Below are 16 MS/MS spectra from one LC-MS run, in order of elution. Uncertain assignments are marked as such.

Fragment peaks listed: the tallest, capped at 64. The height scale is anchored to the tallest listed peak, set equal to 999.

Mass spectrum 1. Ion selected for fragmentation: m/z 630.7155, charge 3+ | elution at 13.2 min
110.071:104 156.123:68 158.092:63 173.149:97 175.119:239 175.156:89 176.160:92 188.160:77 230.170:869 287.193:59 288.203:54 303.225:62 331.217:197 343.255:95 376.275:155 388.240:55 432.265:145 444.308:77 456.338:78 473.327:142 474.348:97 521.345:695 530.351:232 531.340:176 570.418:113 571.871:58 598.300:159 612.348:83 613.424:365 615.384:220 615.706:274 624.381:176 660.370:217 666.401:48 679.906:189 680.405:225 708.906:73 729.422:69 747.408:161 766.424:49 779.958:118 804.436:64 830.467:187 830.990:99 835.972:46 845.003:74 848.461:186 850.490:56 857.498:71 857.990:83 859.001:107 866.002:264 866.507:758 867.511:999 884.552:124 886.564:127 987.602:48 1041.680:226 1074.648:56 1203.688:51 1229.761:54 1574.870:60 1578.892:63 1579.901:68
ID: [TMT6plex]-TTVESTPGK[TMT6plex]GPK[TMT6plex] as its M+1 isotope
Assignment confidence: 0.99
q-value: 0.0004
Residues the ladder does not order: P7-G8
Matched peaks: intact tag = 230.170, a1 = 303.225, b1 = 331.217, y1 = 376.275, b2 = 432.265, y4++ = 444.308, y2 = 473.327, y6++ = 521.345, y3 = 530.351, b3 = 531.340, y7++ = 571.871, y8++ = 615.384, prec-H2O+++ = 624.381, b4 = 660.370, y9++ = 679.906, b9++ = 680.405, b10++ = 708.906, b5 = 747.408, y11++ = 779.958, b6 = 848.461, y6 = 1041.680, y8 = 1229.761

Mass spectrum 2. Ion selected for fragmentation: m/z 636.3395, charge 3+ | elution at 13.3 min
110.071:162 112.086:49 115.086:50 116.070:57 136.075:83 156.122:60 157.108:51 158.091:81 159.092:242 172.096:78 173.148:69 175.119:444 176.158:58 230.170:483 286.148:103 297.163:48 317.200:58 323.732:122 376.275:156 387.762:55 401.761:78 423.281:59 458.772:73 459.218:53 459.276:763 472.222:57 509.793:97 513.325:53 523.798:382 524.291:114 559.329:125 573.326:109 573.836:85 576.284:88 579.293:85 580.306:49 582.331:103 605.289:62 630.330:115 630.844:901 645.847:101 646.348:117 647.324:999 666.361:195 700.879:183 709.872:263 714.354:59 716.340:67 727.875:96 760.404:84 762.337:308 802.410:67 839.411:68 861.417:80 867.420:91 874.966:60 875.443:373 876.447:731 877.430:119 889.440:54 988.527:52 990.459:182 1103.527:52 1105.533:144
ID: [TMT6plex]-SK[TMT6plex]QDEVN[Deamidated]ASWQR
Assignment confidence: 0.99
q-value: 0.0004
Residues the ladder does not order: K2-Q3, W10-Q11
Matched peaks: imm. R-NH3 = 112.086, y1-H2O = 157.108, y1-NH3 = 158.091, imm. W = 159.092, y1 = 175.119, intact tag = 230.170, y2-NH3 = 286.148, b1 = 317.200, b3++ = 401.761, b4++ = 459.276, y3-NH3 = 472.222, b5++ = 523.798, b6++ = 573.326, y4 = 576.284, prec-H2O+++ = 630.330, b7++ = 630.844, y5 = 647.324, b8++ = 666.361, b9-H2O++ = 700.879, b9++ = 709.872, y7 = 861.417, y8 = 990.459

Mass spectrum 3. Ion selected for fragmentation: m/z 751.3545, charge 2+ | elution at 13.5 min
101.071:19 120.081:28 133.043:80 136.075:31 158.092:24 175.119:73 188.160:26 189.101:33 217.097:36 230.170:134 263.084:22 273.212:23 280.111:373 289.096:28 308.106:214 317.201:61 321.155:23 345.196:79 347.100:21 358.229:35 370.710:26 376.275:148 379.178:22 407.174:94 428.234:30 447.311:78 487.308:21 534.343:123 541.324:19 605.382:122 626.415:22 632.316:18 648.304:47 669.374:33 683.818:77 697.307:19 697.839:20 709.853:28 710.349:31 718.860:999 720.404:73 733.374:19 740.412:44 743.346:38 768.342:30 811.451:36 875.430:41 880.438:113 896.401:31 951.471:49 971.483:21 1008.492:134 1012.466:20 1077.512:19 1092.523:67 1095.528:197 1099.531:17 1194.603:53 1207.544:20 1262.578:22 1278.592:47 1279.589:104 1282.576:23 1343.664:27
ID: [TMT6plex]-DM[Oxidation]LQAAC[Carbamidomethyl]QYR as its M+1 isotope
Assignment confidence: 0.55
Matched peaks: imm. Q = 101.071, imm. C(cam) = 133.043, imm. Y = 136.075, y1-NH3 = 158.092, y1 = 175.119, intact tag = 230.170, a1 = 317.201, y2-NH3 = 321.155, b1 = 345.196, b2-CH4SO = 428.234, b4-CH4SO = 669.374, y5 = 697.307, prec-CH4SO++ = 718.860, b4 = 733.374, b5-CH4SO = 740.412, y6 = 768.342, b6-CH4SO = 811.451, y7 = 896.401, b7-CH4SO = 971.483, y9-CH4SO = 1092.523, b8-CH4SO = 1099.531

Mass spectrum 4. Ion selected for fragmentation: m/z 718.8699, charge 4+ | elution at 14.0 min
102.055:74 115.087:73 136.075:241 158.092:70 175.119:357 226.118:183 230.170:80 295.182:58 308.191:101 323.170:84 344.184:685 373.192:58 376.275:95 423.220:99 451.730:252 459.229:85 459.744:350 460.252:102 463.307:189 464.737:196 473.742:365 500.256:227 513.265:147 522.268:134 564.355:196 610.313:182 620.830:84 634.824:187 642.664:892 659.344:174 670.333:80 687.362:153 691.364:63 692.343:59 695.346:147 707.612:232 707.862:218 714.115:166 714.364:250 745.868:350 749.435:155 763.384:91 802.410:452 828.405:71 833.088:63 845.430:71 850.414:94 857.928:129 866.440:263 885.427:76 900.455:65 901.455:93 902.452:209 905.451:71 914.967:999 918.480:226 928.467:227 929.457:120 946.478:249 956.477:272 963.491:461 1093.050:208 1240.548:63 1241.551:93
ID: [TMT6plex]-REGDTGTPPQLTYNRPAEGAVGAER as its M+1 isotope
Assignment confidence: 0.99
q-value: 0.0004
Residues the ladder does not order: R1-D4, T5-G6, Y13-R15, P16-E18, G19-G22, A23-E24
Matched peaks: imm. E = 102.055, imm. Y = 136.075, y1-NH3 = 158.092, y1 = 175.119, PQ internal = 226.118, intact tag = 230.170, PPQ internal = 323.170, b4++ = 344.184, b6++ = 423.220, b7-H2O++ = 464.737, b7++ = 473.742, b8-H2O++ = 513.265, b8++ = 522.268, y17+++ = 610.313, b10++ = 634.824, y18+++ = 642.664, y7 = 659.344, b4-NH3 = 670.333, b4 = 687.362, b11++ = 691.364, y13++ = 695.346, prec-H2O++++ = 714.115, prec-NH3++++ = 714.364, y14++ = 745.868, y15++ = 802.410, b6-NH3 = 828.405, b22+++ = 833.088, b6 = 845.430, y16-NH3++ = 857.928, y16++ = 866.440, y17++ = 914.967, a7 = 918.480, b7-H2O = 928.467, b7-NH3 = 929.457, b7 = 946.478, y10 = 956.477, y18++ = 963.491, y21++ = 1093.050

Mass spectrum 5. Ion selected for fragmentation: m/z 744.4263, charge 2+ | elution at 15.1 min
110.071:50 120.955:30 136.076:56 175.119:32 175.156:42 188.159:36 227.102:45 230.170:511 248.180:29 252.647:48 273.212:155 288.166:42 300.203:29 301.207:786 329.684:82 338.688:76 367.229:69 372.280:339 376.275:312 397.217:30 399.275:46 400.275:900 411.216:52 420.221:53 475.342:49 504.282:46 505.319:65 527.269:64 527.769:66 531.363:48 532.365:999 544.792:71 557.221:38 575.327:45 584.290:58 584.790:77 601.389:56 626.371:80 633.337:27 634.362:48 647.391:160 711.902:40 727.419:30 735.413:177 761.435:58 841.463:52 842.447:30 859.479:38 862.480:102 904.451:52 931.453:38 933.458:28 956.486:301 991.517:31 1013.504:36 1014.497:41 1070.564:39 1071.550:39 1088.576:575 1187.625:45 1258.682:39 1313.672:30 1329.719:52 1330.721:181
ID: [TMT6plex]-AVPETNN[Deamidated]GVK[TMT6plex]
Assignment confidence: 0.99
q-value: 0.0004
Residues the ladder does not order: none
Matched peaks: PE internal = 227.102, intact tag = 230.170, a1 = 273.212, b1 = 301.207, a2 = 372.280, y1 = 376.275, b2 = 400.275, y2 = 475.342, y3 = 532.365, y8++ = 544.792, PETNN[Deamidated] internal = 557.221, b4 = 626.371, y4 = 647.391, b5 = 727.419, prec-H2O++ = 735.413, y5 = 761.435, b6 = 841.463, y6 = 862.480, b7 = 956.486, y7 = 991.517, b8 = 1013.504, y8-H2O = 1070.564, y8-NH3 = 1071.550, y8 = 1088.576

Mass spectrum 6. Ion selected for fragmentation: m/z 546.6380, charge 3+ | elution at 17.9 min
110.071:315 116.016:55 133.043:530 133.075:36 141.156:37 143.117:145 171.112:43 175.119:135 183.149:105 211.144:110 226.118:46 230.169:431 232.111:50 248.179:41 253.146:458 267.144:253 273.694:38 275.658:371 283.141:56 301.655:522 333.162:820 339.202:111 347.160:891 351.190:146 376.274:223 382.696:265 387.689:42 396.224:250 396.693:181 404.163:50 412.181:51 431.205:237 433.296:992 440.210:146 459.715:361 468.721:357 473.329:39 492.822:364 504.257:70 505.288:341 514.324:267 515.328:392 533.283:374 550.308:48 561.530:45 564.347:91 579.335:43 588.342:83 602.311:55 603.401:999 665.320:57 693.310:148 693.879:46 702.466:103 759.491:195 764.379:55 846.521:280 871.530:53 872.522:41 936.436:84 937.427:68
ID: not identified

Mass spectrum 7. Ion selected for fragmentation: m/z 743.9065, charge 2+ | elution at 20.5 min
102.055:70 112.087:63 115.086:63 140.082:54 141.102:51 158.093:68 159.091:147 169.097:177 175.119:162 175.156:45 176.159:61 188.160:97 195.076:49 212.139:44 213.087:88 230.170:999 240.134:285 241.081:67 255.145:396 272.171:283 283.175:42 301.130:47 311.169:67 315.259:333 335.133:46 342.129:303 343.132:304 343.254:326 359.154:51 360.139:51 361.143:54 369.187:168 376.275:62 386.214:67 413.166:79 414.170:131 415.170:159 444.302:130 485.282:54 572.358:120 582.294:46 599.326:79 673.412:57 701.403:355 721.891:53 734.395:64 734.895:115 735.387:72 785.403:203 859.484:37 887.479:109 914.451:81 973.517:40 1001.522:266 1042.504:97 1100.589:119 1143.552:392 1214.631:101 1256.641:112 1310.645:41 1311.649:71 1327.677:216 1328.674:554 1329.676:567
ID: [TMT6plex]-ITQEWNVNPR as its M+1 isotope
Assignment confidence: 0.99
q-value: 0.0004
Residues the ladder does not order: none
Matched peaks: imm. E = 102.055, imm. R-NH3 = 112.087, y1-NH3 = 158.093, imm. W = 159.091, y1 = 175.119, intact tag = 230.170, y2-NH3 = 255.145, y2 = 272.171, WN internal = 301.130, VNP internal = 311.169, a1 = 315.259, b1 = 343.254, TQE internal = 359.154, y3-NH3 = 369.187, y3 = 386.214, b2 = 444.302, y4 = 485.282, b3 = 572.358, y5-NH3 = 582.294, y5 = 599.326, b4 = 701.403, prec-H2O++ = 734.395, prec-NH3++ = 734.895, y6 = 785.403, a5 = 859.484, b5 = 887.479, y7 = 914.451, b6 = 1001.522, y8 = 1042.504, b7 = 1100.589, y9 = 1143.552, b8 = 1214.631

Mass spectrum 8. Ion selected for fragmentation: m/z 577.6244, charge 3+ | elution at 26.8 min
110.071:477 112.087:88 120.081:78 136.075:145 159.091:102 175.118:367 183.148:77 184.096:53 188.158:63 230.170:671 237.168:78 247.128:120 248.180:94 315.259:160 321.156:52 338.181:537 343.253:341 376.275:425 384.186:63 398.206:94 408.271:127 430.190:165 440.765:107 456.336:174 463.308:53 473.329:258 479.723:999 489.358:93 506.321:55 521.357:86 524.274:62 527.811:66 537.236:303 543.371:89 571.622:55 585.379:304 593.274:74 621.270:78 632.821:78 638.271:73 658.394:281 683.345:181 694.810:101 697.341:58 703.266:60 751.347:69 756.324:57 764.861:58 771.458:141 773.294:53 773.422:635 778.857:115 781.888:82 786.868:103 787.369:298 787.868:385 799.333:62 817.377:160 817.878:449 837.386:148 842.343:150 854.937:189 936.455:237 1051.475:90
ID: [TMT6plex]-ILSDDVPIC[Carbamidomethyl]EYR and a sodium ion in place of a proton (+21.982 Da), position not fixed by the fragments
Assignment confidence: 0.90
Matched peaks: imm. R-NH3 = 112.087, imm. Y = 136.075, y1 = 175.118, intact tag = 230.170, a1 = 315.259, y2-NH3 = 321.156, y2 = 338.181, b1 = 343.253, b2 = 456.336, y8++ = 537.236, b3 = 543.371, prec-H2O+++ = 571.622, y10++ = 638.271, b4 = 658.394, y11++ = 694.810, y6 = 837.386, y7 = 936.455

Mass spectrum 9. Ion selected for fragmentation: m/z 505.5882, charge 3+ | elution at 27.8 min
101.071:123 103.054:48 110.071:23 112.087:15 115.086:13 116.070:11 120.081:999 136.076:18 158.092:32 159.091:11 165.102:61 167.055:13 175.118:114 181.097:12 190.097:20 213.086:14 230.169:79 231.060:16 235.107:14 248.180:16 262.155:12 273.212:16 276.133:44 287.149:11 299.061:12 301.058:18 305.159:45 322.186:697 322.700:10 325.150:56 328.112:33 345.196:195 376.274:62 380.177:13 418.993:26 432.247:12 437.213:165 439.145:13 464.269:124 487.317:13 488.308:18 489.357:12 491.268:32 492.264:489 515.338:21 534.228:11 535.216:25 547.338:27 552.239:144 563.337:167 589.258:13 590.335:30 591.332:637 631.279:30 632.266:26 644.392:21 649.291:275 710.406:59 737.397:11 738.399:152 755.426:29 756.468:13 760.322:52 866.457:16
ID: [TMT6plex]-DFVFQPN[Deamidated]DFR
Assignment confidence: 0.90
Residues the ladder does not order: none
Matched peaks: imm. Q = 101.071, imm. R-NH3 = 112.087, imm. F = 120.081, y1-NH3 = 158.092, y1 = 175.118, PN[Deamidated] internal = 213.086, intact tag = 230.169, N[Deamidated]D internal = 231.060, FQ internal = 276.133, y2-NH3 = 305.159, y2 = 322.186, y5++ = 325.150, PN[Deamidated]D internal = 328.112, b1 = 345.196, y6-H2O++ = 380.177, y3 = 437.213, a2 = 464.269, b2 = 492.264, y4-H2O = 534.228, y4-NH3 = 535.216, y4 = 552.239, a3 = 563.337, b3 = 591.332, y5-H2O = 631.279, y5-NH3 = 632.266, y5 = 649.291, a4 = 710.406, b4 = 738.399, y6-NH3 = 760.322, b5 = 866.457

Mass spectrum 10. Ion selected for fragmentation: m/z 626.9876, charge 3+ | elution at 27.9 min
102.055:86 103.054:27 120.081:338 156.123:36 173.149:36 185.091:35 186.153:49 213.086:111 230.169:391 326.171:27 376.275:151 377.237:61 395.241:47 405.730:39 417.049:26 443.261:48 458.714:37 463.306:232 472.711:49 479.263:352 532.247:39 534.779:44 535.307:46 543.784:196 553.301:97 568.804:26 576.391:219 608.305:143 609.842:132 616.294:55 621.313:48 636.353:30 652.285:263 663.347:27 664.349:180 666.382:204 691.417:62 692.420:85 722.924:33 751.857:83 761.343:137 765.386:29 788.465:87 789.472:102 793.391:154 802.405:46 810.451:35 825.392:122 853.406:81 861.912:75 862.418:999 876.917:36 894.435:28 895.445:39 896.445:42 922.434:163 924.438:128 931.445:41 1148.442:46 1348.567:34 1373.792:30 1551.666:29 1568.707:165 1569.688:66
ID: [TMT6plex]-FSAEEEFPDLSK[TMT6plex], carrying a sodium ion in place of a proton (+21.982 Da) at an undetermined site
Assignment confidence: 0.90
Matched peaks: imm. E = 102.055, imm. F = 120.081, intact tag = 230.169, y1 = 376.275, b1 = 377.237, y5++ = 405.730, y2 = 463.306, y6++ = 479.263, y7-H2O++ = 534.779, b3 = 535.307, y7++ = 543.784, y3 = 576.391, y8++ = 608.305, prec-NH3+++ = 621.313, a4 = 636.353, b4 = 664.349, y11++ = 751.857, b5 = 793.391, y5 = 810.451, a6 = 894.435, b6 = 922.434

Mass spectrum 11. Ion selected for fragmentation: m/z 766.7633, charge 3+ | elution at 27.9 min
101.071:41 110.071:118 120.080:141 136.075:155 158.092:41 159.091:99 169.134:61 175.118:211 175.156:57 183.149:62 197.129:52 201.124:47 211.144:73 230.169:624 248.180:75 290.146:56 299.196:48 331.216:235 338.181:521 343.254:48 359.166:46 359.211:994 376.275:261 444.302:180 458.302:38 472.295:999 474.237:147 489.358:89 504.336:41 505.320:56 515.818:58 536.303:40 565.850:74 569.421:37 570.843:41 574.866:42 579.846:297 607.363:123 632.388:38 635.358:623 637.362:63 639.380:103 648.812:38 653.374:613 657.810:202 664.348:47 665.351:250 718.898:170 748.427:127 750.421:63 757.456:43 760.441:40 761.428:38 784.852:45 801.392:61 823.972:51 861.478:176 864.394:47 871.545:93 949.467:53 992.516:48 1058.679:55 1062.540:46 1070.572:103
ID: [TMT6plex]-TK[TMT6plex]PSASQFMPLVVDYR as its M+1 isotope
Assignment confidence: 0.99
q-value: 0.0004
Residues the ladder does not order: K2-A5, P10-L11, V12-D14
Matched peaks: imm. Q = 101.071, imm. F = 120.080, imm. Y = 136.075, y1-NH3 = 158.092, y1 = 175.118, intact tag = 230.169, b1 = 331.216, y2 = 338.181, b5++ = 472.295, b6++ = 515.818, b7-H2O++ = 570.843, b7++ = 579.846, b8++ = 653.374, b9++ = 718.898, b11++ = 823.972, y7 = 861.478, y8 = 992.516

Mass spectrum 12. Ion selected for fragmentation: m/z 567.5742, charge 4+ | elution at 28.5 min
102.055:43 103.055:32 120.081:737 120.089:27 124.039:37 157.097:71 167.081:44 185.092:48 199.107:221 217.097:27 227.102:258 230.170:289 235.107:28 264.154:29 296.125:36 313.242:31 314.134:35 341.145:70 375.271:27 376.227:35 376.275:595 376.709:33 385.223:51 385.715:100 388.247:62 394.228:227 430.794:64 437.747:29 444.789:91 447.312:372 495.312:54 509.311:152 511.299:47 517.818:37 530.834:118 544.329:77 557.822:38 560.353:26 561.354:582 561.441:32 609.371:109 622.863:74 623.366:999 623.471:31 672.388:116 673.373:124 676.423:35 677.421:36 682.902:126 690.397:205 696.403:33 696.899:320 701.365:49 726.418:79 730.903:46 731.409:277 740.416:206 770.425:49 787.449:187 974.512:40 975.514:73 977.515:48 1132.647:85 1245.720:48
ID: [TMT6plex]-K[TMT6plex]MGLEDLFSPENAK[TMT6plex] as its M+1 isotope
Assignment confidence: 0.99
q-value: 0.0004
Residues the ladder does not order: K1-G3
Matched peaks: imm. E = 102.055, imm. F = 120.081, SP-CO internal = 157.097, SP-H2O internal = 167.081, SP internal = 185.092, PE-CO internal = 199.107, FS-H2O internal = 217.097, PE internal = 227.102, intact tag = 230.170, FS internal = 235.107, SPE-H2O internal = 296.125, SPE internal = 314.134, PEN internal = 341.145, y1 = 376.275, y5-H2O++ = 385.223, y5-NH3++ = 385.715, b3++ = 388.247, y5++ = 394.228, y6++ = 437.747, b4++ = 444.789, y2 = 447.312, b5++ = 509.311, y3-NH3 = 544.329, b6-H2O++ = 557.822, y3 = 561.354, b7++ = 623.366, y4-H2O = 672.388, y4-NH3 = 673.373, y4 = 690.397, b8++ = 696.899, b9-H2O++ = 731.409, b9++ = 740.416, y5-NH3 = 770.425, y5 = 787.449, b6 = 1132.647, b7 = 1245.720

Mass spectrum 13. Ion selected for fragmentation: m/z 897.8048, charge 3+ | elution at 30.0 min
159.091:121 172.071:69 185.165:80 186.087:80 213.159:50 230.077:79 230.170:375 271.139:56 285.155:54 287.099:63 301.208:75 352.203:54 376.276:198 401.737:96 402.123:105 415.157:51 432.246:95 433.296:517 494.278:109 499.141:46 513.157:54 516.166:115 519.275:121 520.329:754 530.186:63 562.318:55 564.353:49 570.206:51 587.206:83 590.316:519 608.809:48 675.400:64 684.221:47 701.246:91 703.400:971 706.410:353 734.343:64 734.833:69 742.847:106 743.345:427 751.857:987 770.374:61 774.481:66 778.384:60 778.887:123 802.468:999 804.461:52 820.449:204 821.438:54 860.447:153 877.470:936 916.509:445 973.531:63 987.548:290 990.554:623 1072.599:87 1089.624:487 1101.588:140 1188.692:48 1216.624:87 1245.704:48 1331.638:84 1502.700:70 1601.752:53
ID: [TMT6plex]-AMSALVNANDDNGVVLGNWSGK[TMT6plex] as its M+1 isotope
Assignment confidence: 0.99
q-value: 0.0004
Residues the ladder does not order: none
Matched peaks: imm. W = 159.091, NG internal = 172.071, LV-CO internal = 185.165, NA internal = 186.087, LV internal = 213.159, ND internal = 230.077, intact tag = 230.170, NGV internal = 271.139, VNA internal = 285.155, DNG internal = 287.099, b1 = 301.208, y1 = 376.276, DDNG internal = 402.123, NAND internal = 415.157, b2 = 432.246, y2 = 433.296, b3 = 519.275, y3 = 520.329, a4 = 562.318, b4 = 590.316, a5 = 675.400, b5 = 703.400, y4 = 706.410, b6 = 802.468, y5 = 820.449, y6-NH3 = 860.447, y6 = 877.470, b7 = 916.509, y7-NH3 = 973.531, b8 = 987.548, y7 = 990.554, y8-NH3 = 1072.599, y8 = 1089.624, b9 = 1101.588, y9 = 1188.692, b10 = 1216.624, y10 = 1245.704, b11 = 1331.638, b13 = 1502.700

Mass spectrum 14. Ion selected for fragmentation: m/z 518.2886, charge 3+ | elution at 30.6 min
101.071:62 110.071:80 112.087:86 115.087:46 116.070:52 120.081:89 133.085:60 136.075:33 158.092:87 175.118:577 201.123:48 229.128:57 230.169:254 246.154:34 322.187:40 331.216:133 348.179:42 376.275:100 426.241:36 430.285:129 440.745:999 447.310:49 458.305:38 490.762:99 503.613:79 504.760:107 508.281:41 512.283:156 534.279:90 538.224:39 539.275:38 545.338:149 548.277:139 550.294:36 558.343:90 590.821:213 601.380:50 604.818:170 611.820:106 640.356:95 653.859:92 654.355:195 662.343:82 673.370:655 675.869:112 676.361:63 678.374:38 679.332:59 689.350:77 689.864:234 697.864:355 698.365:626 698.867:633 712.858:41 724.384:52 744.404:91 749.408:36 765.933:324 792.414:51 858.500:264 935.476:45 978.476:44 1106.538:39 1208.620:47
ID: [TMT6plex]-TVQDALESLVAR with a sodium ion in place of a proton (+21.982 Da); the site is not settled
Assignment confidence: 0.90
Matched peaks: imm. Q = 101.071, imm. R-NH3 = 112.087, y1-NH3 = 158.092, y1 = 175.118, y2-NH3 = 229.128, intact tag = 230.169, y2 = 246.154, b1 = 331.216, b2 = 430.285, y8++ = 440.745, y4 = 458.305, prec-H2O+++ = 512.283, y5 = 545.338, b3 = 558.343, y11++ = 611.820, b4 = 673.370, y6-NH3 = 679.332, b5 = 744.404, y7-NH3 = 792.414, y9-NH3 = 978.476, y10-NH3 = 1106.538, b9 = 1208.620

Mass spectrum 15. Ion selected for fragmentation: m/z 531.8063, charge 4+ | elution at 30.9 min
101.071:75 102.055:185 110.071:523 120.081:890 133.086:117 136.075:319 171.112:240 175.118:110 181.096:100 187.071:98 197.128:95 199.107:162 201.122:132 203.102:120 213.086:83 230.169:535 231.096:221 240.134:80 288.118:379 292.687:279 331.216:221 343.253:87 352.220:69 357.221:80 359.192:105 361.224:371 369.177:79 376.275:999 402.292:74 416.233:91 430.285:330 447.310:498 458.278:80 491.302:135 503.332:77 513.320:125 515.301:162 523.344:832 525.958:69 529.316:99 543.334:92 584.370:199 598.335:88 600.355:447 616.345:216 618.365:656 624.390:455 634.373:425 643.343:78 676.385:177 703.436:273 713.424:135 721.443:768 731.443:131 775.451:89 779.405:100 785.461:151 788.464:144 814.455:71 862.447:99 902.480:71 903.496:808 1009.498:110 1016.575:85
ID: [TMT6plex]-TVTSLGDLTEGVPTFK[TMT6plex] as its M+1 isotope
Assignment confidence: 0.99
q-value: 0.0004
Residues the ladder does not order: T3-S4, T9-V12
Matched peaks: imm. E = 102.055, imm. F = 120.081, LG internal = 171.112, PT-H2O internal = 181.096, EG internal = 187.071, VP internal = 197.128, PT internal = 199.107, VT internal = 201.122, TE-CO internal = 203.102, TE-H2O internal = 213.086, intact tag = 230.169, TE internal = 231.096, TEG internal = 288.118, b1 = 331.216, y4-H2O++ = 352.220, TSLG internal = 359.192, y4++ = 361.224, y1 = 376.275, a2 = 402.292, b2 = 430.285, a3 = 503.332, b3-H2O = 513.320, y2 = 523.344, b4-H2O = 600.355, b4 = 618.365, y3 = 624.390, y4-H2O = 703.436, y4 = 721.443, b5 = 731.443, b6 = 788.464, b7 = 903.496, b8 = 1016.575

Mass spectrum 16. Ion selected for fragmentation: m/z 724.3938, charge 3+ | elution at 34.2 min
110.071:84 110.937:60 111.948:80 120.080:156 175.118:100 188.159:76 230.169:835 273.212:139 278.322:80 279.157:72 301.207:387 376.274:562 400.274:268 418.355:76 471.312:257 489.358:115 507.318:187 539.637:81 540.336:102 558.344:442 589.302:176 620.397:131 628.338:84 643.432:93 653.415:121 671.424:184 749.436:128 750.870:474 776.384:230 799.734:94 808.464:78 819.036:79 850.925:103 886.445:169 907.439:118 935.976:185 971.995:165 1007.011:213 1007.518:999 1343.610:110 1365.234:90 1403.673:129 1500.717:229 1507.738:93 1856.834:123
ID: [TMT6plex]-AVASLPPEQMFELMK[TMT6plex], carrying a sodium ion in place of a proton (+21.982 Da) at an undetermined site
Assignment confidence: 0.90
Matched peaks: imm. F = 120.080, intact tag = 230.169, a1 = 273.212, b1 = 301.207, y1 = 376.274, b2 = 400.274, b3 = 471.312, y2 = 507.318, b4-H2O = 540.336, b4 = 558.344, y7++ = 589.302, y3 = 620.397, a5 = 643.432, b5-H2O = 653.415, b5 = 671.424, y10++ = 750.870, y12++ = 850.925, y13++ = 886.445, y14++ = 935.976, y9 = 1403.673, y10 = 1500.717

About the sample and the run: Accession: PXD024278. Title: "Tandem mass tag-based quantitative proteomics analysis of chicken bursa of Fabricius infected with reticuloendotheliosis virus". Biological source: Gallus gallus. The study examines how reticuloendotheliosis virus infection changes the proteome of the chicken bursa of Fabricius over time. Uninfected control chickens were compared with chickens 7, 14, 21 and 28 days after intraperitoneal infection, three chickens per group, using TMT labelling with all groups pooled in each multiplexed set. Conditions of this sample: strain: specific-pathogen-free chicken; material: bursa of Fabricius; fraction: 5. Enzymatic digestion was performed using trypsin. Fragmentation: HCD; instrument: Q Exactive Plus.